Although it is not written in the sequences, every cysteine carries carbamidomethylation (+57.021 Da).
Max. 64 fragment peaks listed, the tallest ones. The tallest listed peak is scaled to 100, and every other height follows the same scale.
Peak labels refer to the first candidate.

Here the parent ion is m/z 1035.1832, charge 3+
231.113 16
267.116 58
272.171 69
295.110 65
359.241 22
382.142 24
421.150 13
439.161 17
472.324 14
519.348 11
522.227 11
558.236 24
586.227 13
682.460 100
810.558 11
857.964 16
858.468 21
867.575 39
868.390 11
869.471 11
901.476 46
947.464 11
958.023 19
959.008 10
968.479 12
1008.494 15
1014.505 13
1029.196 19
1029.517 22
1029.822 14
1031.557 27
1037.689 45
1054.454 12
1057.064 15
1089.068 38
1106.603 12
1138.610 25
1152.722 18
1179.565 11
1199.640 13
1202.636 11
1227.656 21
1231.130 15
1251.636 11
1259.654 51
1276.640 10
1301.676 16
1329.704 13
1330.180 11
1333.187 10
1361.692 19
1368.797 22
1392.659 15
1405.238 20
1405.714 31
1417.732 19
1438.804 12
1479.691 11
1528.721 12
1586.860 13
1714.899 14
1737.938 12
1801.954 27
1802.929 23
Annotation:
* 359.241 = y3 +ALR
* 472.324 = y4 +I
* 682.460 = y6 +PI
* 810.558 = y7 +K
* 867.575 = y8 +G
* 1037.689 = y10 +GL
* 519.348 = y10++
* 1152.722 = y11 +D
* 1368.797 = y13 +SE
* 1586.860 = y15 +AM(ox)
* 1714.899 = y17 +GA
* 857.964 = y17++
* 1801.954 = y18 +S
* 901.476 = y18++
* 958.023 = y19++ +I
* 1031.557 = y20++ +F
* 1089.068 = y21++ +D
* 1138.610 = y22++ +V
* 1202.636 = y23++ +Q
* 1231.130 = y24++ +G
* 1259.654 = y25++ +G
* 1333.187 = y26++ +F
* 1361.692 = y27++ +G
* 1405.238 = y28++ +S
* 295.110 = b2 +M(ox)F
* 382.142 = b3 +S
* 439.161 = b4 +G
* 586.227 = b5 +F
* 1057.064 = y21-CH4SO++
* 1106.603 = y22-CH4SO++
* 1227.656 = y25-CH4SO++
* 1329.704 = y27-CH4SO++
* 231.113 = b2-CH4SO
* 421.150 = b4-H2O
* 267.116 = a2
* 558.236 = a5
* 1029.517 = precursor-NH3+++
* 858.468 = y17++ M+1
Assignment: M(ox)FSGFGGQVDFISGAAM(ox)SEDGLGKPIIALR
Posterior probability: 99%
Modified residues: oxidation on M1 and oxidation on M17
Calculated monoisotopic mass: 3102.5154 Da
Error: +4.0 ppm
Matched intensity: 70%
Bonds covered: 21 of 29
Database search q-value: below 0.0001
Protein match: Acetyl-CoA hydrolase (A0A7M7QU47)
Protein positions: 372-401
Protein's organism: Nasonia vitripennis
Stretches of unproven order: M1-F2, G14-A15, A16-M17, S18-E19, G21-L22, P25-I26, A28-R30

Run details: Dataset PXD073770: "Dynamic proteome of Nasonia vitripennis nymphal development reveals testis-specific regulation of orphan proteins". Taxon: Nasonia vitripennis. Protein digestion was performed with trypsin. The instrument used was Q Exactive HF.